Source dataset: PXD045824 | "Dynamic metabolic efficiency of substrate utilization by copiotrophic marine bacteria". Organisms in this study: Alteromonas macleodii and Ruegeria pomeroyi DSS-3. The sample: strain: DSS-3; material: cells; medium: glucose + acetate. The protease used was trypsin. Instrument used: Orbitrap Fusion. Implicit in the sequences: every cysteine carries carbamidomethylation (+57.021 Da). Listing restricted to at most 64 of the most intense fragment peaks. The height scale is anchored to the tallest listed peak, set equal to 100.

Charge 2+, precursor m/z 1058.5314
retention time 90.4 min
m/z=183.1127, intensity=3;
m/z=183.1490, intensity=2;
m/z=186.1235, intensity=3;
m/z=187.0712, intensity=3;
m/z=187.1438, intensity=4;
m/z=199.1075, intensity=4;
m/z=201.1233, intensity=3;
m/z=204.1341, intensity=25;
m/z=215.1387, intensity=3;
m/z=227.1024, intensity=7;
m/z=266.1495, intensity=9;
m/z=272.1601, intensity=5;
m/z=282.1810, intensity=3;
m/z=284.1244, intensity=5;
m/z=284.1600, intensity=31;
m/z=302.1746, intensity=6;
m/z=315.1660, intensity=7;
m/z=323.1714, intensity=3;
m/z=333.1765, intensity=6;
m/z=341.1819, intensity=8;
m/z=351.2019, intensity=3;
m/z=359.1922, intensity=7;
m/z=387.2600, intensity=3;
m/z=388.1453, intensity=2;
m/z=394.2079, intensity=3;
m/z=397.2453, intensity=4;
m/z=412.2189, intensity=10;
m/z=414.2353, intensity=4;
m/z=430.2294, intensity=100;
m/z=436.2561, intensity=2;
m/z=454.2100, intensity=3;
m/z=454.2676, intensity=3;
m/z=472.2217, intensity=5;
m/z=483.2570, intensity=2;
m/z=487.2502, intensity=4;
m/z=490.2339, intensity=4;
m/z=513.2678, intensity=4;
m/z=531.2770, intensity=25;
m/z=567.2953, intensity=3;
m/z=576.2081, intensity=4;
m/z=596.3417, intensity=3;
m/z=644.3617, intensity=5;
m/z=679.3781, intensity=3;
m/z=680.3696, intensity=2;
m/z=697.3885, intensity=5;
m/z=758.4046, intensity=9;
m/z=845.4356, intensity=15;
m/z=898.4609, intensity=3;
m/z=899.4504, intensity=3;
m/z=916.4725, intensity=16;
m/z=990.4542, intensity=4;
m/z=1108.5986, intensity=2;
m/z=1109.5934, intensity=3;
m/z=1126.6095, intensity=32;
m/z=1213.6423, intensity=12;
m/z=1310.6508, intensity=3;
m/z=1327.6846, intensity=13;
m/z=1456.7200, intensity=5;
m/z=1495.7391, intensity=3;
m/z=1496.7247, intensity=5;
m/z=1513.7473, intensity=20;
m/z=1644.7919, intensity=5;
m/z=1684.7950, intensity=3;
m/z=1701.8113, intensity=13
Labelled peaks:
ion	m/z
y(2)	204.1341
y(3)	333.1765
y(4)	430.2294
y(5)	531.2770
y(6)	644.3617
y(7)	758.4046
y(8)	845.4356
y(9)	916.4725
y(11)	1126.6095
y(12)	1213.6423
y(13)	1327.6846
y(14)	1456.7200
y(15)	1513.7473
y(16)	1644.7919
y(17)	1701.8113
b(2)	201.1233
b(3)	302.1746
b(10)	990.4542
y(2)-H2O	186.1235
y(3)-H2O	315.1660
y(4)-H2O	412.2189
y(5)-H2O	513.2678
y(9)-H2O	898.4609
y(9)-NH3	899.4504
y(11)-H2O	1108.5986
y(11)-NH3	1109.5934
y(13)-NH3	1310.6508
y(15)-H2O	1495.7391
y(15)-NH3	1496.7247
y(17)-NH3	1684.7950
b(2)-H2O	183.1127
b(3)-H2O	284.1600
b(4)-H2O	397.2453
b(5)-H2O	454.2676
internal GE	187.0712
internal TL-CO	187.1438
internal TP	199.1075
internal TL	215.1387
internal PE	227.1024
internal TLG	272.1601
internal PIA	282.1810
internal PEG	284.1244
internal STLG	359.1922
internal GENS	388.1453
internal PIASN	483.2570
internal PIASNL	596.3417
Rank 1: ISTLGMGENSPIASNLTPEGK [confident, 99%]
Modifications: none
Chemical formula: C89H150N24O33S
Precursor error: -1.7 ppm
Share of listed intensity explained: 87%
Neutral mass: 2115.048 Da
Order not shown by the fragments: I1-S2, P11-I12, G20-K21